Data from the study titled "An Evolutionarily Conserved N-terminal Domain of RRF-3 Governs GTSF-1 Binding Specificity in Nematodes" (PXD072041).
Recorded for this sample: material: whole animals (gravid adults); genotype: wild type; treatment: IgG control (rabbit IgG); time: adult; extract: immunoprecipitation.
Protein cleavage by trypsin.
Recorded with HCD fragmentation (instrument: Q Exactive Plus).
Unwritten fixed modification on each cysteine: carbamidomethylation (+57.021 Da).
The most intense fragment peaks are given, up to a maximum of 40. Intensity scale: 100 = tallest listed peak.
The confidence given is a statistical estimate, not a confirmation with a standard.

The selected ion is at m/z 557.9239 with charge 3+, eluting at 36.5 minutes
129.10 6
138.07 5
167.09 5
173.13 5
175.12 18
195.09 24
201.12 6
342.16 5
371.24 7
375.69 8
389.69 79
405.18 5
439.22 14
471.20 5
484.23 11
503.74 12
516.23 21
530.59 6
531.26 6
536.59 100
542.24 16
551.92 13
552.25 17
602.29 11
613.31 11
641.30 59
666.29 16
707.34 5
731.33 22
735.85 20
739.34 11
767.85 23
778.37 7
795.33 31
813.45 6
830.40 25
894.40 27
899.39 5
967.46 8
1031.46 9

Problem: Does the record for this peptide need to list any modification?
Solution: Yes, the peptide carries oxidation on M11.

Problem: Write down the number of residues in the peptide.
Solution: It contains 14 residues.

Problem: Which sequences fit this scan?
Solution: HGFEAVHVENM[+15.9949]TER (prob. 99%)

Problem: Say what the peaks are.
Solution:
175.12  y1
552.25  y4
666.29  y5
795.33  y6
894.40  y7
1031.46  y8
516.23  y8++
739.34  y12++
767.85  y13++
195.09  b2
342.16  b3
471.20  b4
542.24  b5
641.30  b6
778.37  b7
389.69  b7++
439.22  b8++
503.74  b9++
602.29  y5-CH4SO
731.33  y6-CH4SO
830.40  y7-CH4SO
967.46  y8-CH4SO
484.23  y8-CH4SO++
707.34  y12-CH4SO++
735.85  y13-CH4SO++
167.09  a2
613.31  a6
536.59  precursor-CH4SO+++
551.92  precursor-H2O+++
405.18  internal-GFEA

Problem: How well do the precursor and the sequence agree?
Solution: The expected m/z is 557.9230, making the error +1.7 ppm.

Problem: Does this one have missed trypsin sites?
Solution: No missed cleavages.